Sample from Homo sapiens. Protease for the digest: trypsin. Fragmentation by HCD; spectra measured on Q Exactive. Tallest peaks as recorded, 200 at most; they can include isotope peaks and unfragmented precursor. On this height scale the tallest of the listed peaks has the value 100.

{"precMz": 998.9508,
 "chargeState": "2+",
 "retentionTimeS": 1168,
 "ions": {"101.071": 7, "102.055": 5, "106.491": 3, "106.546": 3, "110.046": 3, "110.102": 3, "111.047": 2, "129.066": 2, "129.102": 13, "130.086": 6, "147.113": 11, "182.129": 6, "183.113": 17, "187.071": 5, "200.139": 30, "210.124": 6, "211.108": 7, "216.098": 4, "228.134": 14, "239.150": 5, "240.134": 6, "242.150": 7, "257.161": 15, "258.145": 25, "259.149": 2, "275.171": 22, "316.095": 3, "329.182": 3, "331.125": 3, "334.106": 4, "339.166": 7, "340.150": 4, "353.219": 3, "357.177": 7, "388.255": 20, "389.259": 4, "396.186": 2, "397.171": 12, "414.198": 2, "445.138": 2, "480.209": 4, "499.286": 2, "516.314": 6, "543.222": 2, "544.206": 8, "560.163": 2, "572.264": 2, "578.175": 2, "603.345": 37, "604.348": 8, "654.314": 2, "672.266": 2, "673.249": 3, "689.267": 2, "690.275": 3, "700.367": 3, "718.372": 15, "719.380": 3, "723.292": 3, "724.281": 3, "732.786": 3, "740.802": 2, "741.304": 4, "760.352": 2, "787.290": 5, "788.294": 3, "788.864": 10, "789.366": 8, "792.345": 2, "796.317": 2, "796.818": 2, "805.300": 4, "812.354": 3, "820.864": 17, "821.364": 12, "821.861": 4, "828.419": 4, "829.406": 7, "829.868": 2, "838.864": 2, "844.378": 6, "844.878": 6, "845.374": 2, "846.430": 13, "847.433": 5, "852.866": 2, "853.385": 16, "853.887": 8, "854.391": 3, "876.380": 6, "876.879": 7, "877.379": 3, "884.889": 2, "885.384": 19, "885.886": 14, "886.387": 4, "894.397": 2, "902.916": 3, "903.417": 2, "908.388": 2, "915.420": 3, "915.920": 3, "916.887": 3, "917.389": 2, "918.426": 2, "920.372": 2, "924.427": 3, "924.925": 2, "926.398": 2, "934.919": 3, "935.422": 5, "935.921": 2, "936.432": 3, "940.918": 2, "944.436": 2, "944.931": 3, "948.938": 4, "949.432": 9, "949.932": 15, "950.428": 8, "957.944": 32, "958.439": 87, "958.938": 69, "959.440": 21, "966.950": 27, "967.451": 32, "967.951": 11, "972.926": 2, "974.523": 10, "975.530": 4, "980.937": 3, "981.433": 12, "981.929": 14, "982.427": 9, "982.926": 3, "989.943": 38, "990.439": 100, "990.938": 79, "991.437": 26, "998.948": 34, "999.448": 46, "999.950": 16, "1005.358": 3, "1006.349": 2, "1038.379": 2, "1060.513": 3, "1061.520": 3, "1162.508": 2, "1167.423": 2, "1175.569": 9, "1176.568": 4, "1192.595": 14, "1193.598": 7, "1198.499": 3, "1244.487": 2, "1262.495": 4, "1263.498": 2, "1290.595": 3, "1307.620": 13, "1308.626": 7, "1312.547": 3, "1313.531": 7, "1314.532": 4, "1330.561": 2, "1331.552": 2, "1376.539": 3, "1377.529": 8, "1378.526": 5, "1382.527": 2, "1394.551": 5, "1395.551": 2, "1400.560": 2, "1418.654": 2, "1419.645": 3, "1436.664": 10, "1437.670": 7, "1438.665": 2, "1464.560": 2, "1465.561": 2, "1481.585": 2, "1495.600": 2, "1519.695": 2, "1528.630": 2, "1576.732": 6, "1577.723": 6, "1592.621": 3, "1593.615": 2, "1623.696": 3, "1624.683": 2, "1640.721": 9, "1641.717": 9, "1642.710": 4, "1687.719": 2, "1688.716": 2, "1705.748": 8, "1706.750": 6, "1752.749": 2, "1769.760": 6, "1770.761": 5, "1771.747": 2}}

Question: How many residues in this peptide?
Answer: The peptide is 16 residues long.

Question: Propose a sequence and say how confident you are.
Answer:
- QVEGM[+15.9949]EDW[+31.9898]KQDSQLQK (probable, 90%)

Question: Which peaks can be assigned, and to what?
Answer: prec-NH3++ at 990.439, prec-NH3++ isotope at 990.938, prec++ isotope at 999.448, prec-H2O++ at 989.943, y5 at 603.345, prec++ at 998.948, prec-CH4SO++ isotope at 967.451, a2 at 200.139, prec-CH4SO++ at 966.950, prec-NH3++ 2nd isotope at 991.437, y2-NH3 at 258.145, y2 at 275.171, y3 at 388.255, y14++ at 885.384, y13++ at 820.864, y14-CH4SO++ at 853.385, prec++ 2nd isotope at 999.950, y6 at 718.372, y2-H2O at 257.161, y9 at 1192.595, b2 at 228.134, y14++ isotope at 885.886, y1-H2O at 129.102, y7 at 846.430, y10 at 1307.620, y13++ isotope at 821.364, b4-NH3 at 397.171, prec-CH4SO++ 2nd isotope at 967.951, y1 at 147.113, y13-CH4SO++ at 788.864, y11 at 1436.664, y8 at 974.523, y13 isotope at 1641.717, y13 at 1640.721, y9-NH3 at 1175.569, b11-NH3 at 1377.529, y5 isotope at 604.348, y13-CH4SO++ isotope at 789.366, y14-CH4SO++ isotope at 853.887, b5-NH3 at 544.206, y14-NH3++ at 876.879, b2-NH3 at 211.108, a1 at 101.071, y9 isotope at 1193.598, y11 isotope at 1437.670, b3 at 357.177, b3-H2O at 339.166, y10 isotope at 1308.626, int(QL) at 242.150, y7-NH3 at 829.406, y13-CH4SO at 1576.732, y14 at 1769.760, y4 at 516.314, y14-H2O++ at 876.380, b2-H2O at 210.124, y1-NH3 at 130.086, y13-CH4SO isotope at 1577.723, b11-NH3 isotope at 1378.526, y14 isotope at 1770.761, imm(E) at 102.055, b7-H2O at 787.290, int(EG) at 187.071, y7 isotope at 847.433, b11 at 1394.551, y15++ isotope at 935.422, y14++ 2nd isotope at 886.387, int(EGM[+15.9949]) at 334.106, y13++ 2nd isotope at 821.861, b10-NH3 at 1262.495, int(SQ) at 216.098, y9-NH3 isotope at 1176.568, y7-H2O at 828.419, y3 isotope at 389.259, b3-NH3 at 340.150, y8 isotope at 975.530, y13 2nd isotope at 1642.710, b7-CH4SO at 741.304, b7 at 805.300, b11-H2O at 1376.539, y6 isotope at 719.380, b7-H2O isotope at 788.294, b13-NH3 at 1592.621, y15-CH4SO++ at 902.916, y14-NH3++ isotope at 877.379, b15-H2O++ at 916.887, b12-NH3++ at 732.786, b6-NH3 at 673.249, y6-H2O at 700.367, int(EGM[+15.9949]-H2O) at 316.095, y15++ at 934.919, y14-CH4SO++ 2nd isotope at 854.391, y11-NH3 at 1419.645, b6 at 690.275, y10-NH3 at 1290.595, int(QDS) at 331.125, y13-NH3++ at 812.354, y13-NH3 at 1623.696, b8-H2O at 1005.358, a3 at 329.182, b11-NH3++ at 689.267, b6-H2O at 672.266, b5-H2O at 543.222, y4-NH3 at 499.286, y11-H2O at 1418.654, b15-H2O++ isotope at 917.389, b13-H2O++ at 796.317, y14-NH3 at 1752.749, b14-H2O++ at 852.866, y2-NH3 isotope at 259.149, b11-CH4SO at 1330.561, b13-NH3 isotope at 1593.615, y12-CH4SO at 1519.695, y15++ 2nd isotope at 935.921, b12-NH3 at 1464.560, b4 at 414.198, y10++ at 654.314, b12 at 1481.585, b10-NH3 isotope at 1263.498, y15-CH4SO++ isotope at 903.417, y12++ at 792.345, y11 2nd isotope at 1438.665, b12-NH3 isotope at 1465.561, b13-H2O++ isotope at 796.818, y15-NH3++ at 926.398, b11 isotope at 1395.551, y12-CH4SO++ at 760.352, b4-H2O at 396.186, b8-NH3 at 1006.349

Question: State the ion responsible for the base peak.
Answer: The identity of the m/z 990.439 peak is prec-NH3++: the whole peptide after loss of ammonia.

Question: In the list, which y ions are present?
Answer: y1, y2, y3, y4, y5, y6, y7, y8, y9, y10, y11, y12, y13, y14 and y15.